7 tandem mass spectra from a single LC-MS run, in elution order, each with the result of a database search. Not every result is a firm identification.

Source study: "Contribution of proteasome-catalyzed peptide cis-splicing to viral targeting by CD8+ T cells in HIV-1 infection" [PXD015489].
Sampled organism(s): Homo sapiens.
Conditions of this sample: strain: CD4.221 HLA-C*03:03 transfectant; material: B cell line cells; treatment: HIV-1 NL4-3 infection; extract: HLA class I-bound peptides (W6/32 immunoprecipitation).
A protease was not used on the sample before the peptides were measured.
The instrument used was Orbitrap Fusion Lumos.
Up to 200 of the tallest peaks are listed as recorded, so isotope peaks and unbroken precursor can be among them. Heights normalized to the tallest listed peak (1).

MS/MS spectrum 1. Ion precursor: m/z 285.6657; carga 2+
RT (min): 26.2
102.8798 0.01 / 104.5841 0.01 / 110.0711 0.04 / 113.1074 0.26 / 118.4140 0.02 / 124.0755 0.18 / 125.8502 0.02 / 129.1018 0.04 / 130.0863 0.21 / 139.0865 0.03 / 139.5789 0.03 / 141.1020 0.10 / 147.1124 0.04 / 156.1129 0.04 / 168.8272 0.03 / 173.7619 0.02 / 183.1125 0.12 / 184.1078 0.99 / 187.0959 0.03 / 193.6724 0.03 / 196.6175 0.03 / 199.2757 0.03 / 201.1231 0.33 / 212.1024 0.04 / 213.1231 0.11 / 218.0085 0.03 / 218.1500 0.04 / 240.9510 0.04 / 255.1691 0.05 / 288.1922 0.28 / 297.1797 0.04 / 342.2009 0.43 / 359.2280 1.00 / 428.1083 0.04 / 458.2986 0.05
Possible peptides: none found
Precursor neutral mass: 569.317 Da

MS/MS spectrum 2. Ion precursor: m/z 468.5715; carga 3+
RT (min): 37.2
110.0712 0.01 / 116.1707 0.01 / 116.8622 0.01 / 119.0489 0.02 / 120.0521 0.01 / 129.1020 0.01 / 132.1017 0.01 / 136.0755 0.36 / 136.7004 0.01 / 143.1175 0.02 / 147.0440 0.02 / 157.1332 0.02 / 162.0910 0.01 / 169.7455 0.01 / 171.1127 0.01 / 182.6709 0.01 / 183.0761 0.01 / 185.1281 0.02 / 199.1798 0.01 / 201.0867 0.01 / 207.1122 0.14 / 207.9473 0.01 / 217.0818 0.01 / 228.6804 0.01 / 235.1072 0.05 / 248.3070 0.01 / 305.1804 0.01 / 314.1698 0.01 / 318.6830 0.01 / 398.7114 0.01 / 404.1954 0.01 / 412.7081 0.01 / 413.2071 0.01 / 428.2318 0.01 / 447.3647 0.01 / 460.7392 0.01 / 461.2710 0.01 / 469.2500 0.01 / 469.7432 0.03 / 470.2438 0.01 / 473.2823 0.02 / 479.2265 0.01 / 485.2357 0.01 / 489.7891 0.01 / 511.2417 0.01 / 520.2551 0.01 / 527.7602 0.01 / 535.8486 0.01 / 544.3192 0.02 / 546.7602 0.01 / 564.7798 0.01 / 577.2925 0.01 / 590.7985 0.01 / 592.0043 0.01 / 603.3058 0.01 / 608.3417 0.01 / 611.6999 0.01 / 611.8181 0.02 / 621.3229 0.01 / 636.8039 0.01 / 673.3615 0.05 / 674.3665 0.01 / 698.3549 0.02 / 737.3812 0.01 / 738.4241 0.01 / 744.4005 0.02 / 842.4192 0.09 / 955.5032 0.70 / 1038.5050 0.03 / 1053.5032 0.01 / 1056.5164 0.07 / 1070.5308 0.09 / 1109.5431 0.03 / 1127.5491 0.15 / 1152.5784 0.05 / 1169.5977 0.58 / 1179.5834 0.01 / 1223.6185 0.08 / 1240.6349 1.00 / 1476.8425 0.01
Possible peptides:
#1 YAVDTRGRHSEL (good, 95%)
Molecular formula: C59H94N20O20; Theoretical neutral mass: 1402.6953 Da; Intensity explained: 79%; Bonds covered: 7 of 11; Precursor neutral mass: 1402.693 Da
Assigned peaks:
y1 132.10
y4 485.24
y6 698.35
y8 955.50
y9 1070.53
y10 1169.60
y11 1240.63
b2 235.11
b11++ 636.80
y9-NH3 1053.50
y10-NH3 1152.58
y11-NH3 1223.62
y11-H2O++ 611.82
b9-NH3++ 520.26
a2 207.11
int(AV-CO) 143.12
int(AV) 171.11
int(DT) 217.08
immonium H 110.07
immonium Y 136.08

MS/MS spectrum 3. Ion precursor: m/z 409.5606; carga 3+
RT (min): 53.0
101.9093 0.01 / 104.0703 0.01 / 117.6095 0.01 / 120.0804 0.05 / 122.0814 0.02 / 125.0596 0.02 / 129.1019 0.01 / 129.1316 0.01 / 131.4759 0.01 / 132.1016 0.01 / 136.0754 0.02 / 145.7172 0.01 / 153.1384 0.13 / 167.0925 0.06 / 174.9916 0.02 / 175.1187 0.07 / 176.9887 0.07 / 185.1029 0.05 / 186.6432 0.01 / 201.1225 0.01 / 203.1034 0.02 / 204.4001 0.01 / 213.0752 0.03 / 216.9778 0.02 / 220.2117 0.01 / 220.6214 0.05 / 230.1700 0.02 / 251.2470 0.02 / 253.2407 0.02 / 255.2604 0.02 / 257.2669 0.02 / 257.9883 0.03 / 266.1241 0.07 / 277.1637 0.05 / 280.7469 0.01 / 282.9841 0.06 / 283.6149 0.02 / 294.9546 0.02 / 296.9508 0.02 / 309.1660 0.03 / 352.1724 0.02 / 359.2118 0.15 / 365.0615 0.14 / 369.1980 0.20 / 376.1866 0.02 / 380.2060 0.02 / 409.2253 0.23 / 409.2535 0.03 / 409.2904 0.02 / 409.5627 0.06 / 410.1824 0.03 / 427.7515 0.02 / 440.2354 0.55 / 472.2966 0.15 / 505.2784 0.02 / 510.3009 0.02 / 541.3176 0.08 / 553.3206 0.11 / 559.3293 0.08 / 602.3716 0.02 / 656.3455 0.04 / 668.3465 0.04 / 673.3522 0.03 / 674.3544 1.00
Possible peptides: unidentified
Precursor neutral mass: 1225.660 Da

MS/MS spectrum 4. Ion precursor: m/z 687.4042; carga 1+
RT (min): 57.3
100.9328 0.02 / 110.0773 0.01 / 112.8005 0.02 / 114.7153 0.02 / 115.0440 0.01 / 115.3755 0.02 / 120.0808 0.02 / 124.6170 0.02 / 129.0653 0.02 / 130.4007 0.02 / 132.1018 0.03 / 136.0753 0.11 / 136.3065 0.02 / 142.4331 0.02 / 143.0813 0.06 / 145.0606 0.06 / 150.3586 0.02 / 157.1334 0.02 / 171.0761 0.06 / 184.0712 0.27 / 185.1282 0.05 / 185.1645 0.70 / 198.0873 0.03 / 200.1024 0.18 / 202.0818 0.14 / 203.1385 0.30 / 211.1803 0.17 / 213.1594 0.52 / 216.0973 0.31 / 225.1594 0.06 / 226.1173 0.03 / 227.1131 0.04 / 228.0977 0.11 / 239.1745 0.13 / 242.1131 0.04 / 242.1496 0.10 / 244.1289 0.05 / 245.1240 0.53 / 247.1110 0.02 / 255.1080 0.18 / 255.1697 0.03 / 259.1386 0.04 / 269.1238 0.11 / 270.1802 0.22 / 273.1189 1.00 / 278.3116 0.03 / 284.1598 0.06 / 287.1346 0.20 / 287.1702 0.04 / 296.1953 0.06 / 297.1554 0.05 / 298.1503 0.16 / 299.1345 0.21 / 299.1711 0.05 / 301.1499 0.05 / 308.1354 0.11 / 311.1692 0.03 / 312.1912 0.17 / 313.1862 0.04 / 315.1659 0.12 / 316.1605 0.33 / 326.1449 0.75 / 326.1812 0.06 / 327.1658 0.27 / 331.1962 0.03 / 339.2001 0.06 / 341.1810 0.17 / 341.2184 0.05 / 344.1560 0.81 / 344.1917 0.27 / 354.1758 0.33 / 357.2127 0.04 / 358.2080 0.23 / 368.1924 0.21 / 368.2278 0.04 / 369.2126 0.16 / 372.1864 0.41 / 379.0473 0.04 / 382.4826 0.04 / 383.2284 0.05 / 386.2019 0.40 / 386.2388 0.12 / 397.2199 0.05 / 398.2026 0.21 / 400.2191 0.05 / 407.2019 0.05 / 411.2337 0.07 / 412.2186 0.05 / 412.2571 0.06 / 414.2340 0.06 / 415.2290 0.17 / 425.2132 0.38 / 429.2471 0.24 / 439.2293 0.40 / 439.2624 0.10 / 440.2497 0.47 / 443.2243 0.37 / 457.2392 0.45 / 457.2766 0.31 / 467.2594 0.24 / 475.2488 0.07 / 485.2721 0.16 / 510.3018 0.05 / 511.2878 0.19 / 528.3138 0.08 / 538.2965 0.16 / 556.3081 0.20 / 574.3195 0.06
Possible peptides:
#1 IVGSGAAL (good, 90%)
Molecular formula: C30H54N8O10; Theoretical neutral mass: 686.3963 Da; Intensity explained: 23%; Bonds covered: 7 of 7; Precursor neutral mass: 686.397 Da
Assigned peaks:
y1 132.10
y2 203.14
y4 331.20
y6 475.25
y7 574.32
b2 213.16
b3 270.18
b4 357.21
b5 414.23
b6 485.27
b7 556.31
y2-H2O 185.13
y4-H2O 313.19
y5-H2O 400.22
y6-H2O 457.24
b4-H2O 339.20
b6-H2O 467.26
b7-H2O 538.30
a2 185.16
a5 386.24
a6 457.28
a7 528.31

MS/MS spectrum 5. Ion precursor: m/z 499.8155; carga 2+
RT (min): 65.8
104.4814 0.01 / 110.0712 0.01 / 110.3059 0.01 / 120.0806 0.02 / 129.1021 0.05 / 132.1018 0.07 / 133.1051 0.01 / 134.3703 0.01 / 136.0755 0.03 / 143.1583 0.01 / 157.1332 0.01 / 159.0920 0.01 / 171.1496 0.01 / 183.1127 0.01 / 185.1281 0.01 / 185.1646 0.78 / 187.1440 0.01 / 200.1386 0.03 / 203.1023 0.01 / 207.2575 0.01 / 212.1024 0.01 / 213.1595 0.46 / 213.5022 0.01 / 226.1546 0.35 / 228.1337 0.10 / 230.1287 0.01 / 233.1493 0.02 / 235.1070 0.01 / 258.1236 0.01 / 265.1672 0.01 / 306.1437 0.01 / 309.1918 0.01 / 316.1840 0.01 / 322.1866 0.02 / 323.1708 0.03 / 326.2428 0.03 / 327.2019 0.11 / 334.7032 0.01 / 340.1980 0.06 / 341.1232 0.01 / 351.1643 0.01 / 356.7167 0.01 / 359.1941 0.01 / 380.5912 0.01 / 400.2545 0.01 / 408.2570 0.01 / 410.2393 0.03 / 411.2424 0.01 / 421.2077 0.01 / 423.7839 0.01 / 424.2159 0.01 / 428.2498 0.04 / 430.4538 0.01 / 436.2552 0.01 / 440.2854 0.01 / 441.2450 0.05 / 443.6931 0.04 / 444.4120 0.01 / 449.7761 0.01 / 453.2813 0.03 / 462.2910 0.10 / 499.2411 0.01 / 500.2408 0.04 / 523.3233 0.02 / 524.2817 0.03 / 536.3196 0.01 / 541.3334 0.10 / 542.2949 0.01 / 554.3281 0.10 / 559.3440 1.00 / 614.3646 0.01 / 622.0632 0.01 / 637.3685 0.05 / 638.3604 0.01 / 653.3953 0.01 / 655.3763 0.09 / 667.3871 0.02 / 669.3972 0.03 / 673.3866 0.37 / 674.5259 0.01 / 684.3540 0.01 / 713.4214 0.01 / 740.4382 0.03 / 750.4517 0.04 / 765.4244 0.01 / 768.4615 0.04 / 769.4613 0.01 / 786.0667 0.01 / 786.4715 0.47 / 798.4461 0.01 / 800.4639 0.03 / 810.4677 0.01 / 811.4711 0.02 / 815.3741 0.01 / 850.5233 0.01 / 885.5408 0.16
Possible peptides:
#1 IVINPKTTL (firm, 99%)
Molecular formula: C46H83N11O13; Theoretical neutral mass: 997.6172 Da; Intensity explained: 81%; Bonds covered: 7 of 8; Precursor neutral mass: 997.616 Da
Assigned peaks:
y1 132.10
y2 233.15
y4 462.29
y5 559.34
y6 673.39
y7 786.47
y8 885.54
b2 213.16
b3 326.24
b4 440.29
y3-H2O 316.18
y5-H2O 541.33
y6-H2O 655.38
y7-H2O 768.46
a2 185.16
int(IN-CO) 200.14
int(TT) 203.10
int(NP) 212.10
int(PK) 226.15
int(IN) 228.13
int(VIN) 327.20
int(NPK) 340.20
int(PKTT) 428.25
int(NPKT) 441.25
int(INPK) 453.28
y1 13C 133.11
y7-H2O 13C 769.46

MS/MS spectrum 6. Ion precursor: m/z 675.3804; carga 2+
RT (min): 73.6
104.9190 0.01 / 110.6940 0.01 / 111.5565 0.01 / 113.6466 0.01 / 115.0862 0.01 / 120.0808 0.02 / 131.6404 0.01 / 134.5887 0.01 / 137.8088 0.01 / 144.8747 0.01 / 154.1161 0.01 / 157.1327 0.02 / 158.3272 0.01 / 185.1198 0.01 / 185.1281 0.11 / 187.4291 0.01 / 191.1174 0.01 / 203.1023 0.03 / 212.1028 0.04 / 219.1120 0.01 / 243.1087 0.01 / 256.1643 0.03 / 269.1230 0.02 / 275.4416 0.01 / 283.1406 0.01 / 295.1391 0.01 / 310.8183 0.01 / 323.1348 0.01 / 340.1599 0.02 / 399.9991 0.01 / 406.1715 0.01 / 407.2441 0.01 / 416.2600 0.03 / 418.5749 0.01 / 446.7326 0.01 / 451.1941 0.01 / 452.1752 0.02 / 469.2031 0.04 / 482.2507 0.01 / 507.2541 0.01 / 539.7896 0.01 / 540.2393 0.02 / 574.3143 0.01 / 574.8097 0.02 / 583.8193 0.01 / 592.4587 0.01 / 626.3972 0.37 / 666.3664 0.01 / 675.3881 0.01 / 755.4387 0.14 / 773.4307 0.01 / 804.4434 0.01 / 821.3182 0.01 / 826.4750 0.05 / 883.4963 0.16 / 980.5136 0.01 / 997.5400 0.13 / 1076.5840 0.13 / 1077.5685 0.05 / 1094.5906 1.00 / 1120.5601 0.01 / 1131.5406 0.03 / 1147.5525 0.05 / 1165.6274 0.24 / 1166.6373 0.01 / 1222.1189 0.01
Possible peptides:
#1 LAAPNGAEPLGRAL (firm, 99%)
Molecular formula: C59H100N18O18; Theoretical neutral mass: 1348.7463 Da; Intensity explained: 87%; Bonds covered: 9 of 13; Precursor neutral mass: 1348.746 Da
Assigned peaks:
y4 416.26
y6 626.40
y7 755.44
y8 826.48
y9 883.50
y10 997.54
y11 1094.59
y12 1165.63
b2 185.13
b3 256.16
b12++ 574.31
y10-NH3 980.51
y11-H2O 1076.58
y11-NH3 1077.57
y12-NH3++ 574.81
b6-NH3 507.25
a2 157.13
p-H2O++ 666.37
int(PN) 212.10
int(NGA) 243.11
int(PNG) 269.12
int(APN) 283.14
int(APNG) 340.16
int(PNGAE) 469.20
y12 13C 1166.64

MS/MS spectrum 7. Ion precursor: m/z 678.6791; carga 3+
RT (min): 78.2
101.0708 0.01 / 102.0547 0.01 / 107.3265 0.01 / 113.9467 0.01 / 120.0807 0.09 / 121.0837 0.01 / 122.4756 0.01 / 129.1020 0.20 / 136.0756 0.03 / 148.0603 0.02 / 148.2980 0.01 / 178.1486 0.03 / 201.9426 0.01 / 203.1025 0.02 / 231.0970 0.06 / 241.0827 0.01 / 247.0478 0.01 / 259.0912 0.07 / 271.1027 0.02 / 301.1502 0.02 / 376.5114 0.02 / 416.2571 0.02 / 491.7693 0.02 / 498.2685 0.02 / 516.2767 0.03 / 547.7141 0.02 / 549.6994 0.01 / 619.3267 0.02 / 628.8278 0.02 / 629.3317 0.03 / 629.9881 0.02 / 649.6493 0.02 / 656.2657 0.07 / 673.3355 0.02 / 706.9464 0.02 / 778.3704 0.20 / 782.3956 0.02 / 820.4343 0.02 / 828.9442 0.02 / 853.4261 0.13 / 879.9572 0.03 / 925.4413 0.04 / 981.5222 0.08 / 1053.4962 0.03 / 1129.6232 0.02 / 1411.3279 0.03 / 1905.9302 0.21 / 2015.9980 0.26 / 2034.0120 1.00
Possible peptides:
#1 KSNSVFDFQKAYKLTEE (firm, 99%)
Molecular formula: C92H140N22O30; Theoretical neutral mass: 2033.0106 Da; Intensity explained: 68%; Bonds covered: 10 of 16; Precursor neutral mass: 2033.015 Da
Assigned peaks:
y1 148.06
y5 619.33
y6 782.40
y7 853.43
y8 981.52
y10++ 628.83
y16 1905.93
b5 516.28
b7 778.37
b8 925.44
b9 1053.50
b14++ 828.94
y2-H2O 259.09
b5-H2O 498.27
b14-NH3++ 820.43
p 2034.01
int(NSV) 301.15
immonium Q 101.07
immonium E 102.05
immonium F 120.08
immonium Y 136.08
immonium F 13C 121.08